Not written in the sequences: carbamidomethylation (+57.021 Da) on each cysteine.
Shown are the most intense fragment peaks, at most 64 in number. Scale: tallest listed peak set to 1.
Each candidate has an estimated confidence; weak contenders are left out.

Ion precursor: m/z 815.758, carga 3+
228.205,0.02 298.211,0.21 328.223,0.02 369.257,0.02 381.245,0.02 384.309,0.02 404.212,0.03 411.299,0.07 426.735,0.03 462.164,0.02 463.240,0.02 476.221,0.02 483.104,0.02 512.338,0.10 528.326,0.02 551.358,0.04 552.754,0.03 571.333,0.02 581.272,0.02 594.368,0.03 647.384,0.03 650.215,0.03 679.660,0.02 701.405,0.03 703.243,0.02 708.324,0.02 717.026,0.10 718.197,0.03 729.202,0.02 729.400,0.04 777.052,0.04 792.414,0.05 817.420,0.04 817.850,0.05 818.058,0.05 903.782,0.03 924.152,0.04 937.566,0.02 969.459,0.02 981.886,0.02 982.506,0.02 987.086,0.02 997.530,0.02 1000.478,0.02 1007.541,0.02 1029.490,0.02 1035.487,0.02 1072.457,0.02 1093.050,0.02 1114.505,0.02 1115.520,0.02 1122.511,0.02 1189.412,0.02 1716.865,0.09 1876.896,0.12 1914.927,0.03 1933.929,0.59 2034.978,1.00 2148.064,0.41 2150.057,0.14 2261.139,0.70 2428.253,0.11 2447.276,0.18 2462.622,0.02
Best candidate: AILITGCDSGFGFSLAK[+86.0368]HLHSK 20% or AILITGCDSGFGFSLAKHLHSK[+86.0368] 10%
Observed mass: 2444.252 Da
What each peak is (first sequence): 2034.978 is y18 | 2261.139 is y20 | 1933.929 is y17 | 2148.064 is y19 | 298.211 is b3 | 1876.896 is y16 | 512.338 is b5 | 1716.865 is y15 | 411.299 is b4 | 792.414 is y14-H2O^2 | 729.400 is b7 | 551.358 is b6-H2O | 701.405 is a7 | 328.223 is internal LIT

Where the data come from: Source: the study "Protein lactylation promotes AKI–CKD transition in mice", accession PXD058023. Sample source (organism): Mus musculus. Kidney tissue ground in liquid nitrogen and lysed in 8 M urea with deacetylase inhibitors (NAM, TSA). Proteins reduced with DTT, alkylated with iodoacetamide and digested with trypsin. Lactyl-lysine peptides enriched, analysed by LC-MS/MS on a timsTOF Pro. Conditions of this sample: material: kidney. Digestion enzyme: trypsin. MS used: timsTOF Pro. The peak lists were processed by MaxQuant, which moves fragments of known charge to their 1+ m/z.